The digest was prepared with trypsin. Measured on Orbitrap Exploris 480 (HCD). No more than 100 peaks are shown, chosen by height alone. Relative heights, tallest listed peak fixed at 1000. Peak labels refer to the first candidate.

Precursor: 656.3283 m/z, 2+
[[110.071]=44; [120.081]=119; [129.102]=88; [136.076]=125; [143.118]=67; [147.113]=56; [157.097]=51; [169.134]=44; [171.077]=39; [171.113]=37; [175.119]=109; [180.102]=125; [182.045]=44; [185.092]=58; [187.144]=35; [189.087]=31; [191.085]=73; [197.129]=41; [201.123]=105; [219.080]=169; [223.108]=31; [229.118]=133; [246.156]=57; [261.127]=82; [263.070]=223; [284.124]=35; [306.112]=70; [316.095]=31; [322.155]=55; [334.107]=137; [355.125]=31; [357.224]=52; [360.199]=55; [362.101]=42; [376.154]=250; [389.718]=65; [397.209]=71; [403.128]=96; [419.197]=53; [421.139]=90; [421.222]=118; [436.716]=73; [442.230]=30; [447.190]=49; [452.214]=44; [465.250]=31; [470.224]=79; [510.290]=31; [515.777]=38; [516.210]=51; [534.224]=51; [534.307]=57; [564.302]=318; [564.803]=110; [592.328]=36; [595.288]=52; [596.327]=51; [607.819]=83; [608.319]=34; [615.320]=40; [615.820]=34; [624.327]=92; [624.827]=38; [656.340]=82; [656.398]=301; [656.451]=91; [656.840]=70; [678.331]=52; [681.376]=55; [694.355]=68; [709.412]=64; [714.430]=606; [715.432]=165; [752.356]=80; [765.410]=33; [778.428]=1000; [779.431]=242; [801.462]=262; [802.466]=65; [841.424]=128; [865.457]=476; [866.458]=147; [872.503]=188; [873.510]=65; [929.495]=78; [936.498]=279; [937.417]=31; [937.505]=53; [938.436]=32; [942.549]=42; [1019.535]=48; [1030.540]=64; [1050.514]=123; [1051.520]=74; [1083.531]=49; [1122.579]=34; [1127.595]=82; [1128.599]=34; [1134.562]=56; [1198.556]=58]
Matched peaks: 120.081 (F immonium), 175.119 (y1), 201.123 (a2), 229.118 (b2), 306.112 (internal M(ox)AS), 322.155 (y2), 334.107 (internal DM(ox)A), 357.224 (y3-CH4SO), 376.154 (b3), 389.718 (y6^2+), 419.197 (a4), 421.139 (internal DM(ox)AS), 421.222 (y3), 447.190 (b4), 470.224 (b5-CH4SO), 516.210 (b5-H2O), 534.224 (b5), 534.307 (y4), 624.327 (prec-CH4SO^2+), 624.827 (prec-CH4SO^2+ isotope), 681.376 (y5), 714.430 (y6-CH4SO), 715.432 (y6-CH4SO isotope), 778.428 (y6), 779.431 (y6 isotope), 801.462 (y7-CH4SO), 802.466 (y7-CH4SO isotope), 865.457 (y7), 866.458 (y7 isotope), 872.503 (y8-CH4SO), 873.510 (y8-CH4SO isotope), 936.498 (y8), 937.505 (y8 isotope), 1019.535 (y9-CH4SO), 1083.531 (y9), 1134.562 (y10-CH4SO), 1198.556 (y10)
Rank 1: IDM(ox)ASPFIVM(ox)R - near certain
PTMs: oxidation on M3 and oxidation on M10
Formula: C57H94N14O17S2
Calculated mass: 1310.6363 Da
Share of listed intensity explained: 56%
Observed mass: 1310.642 Da
Order taken from the database: none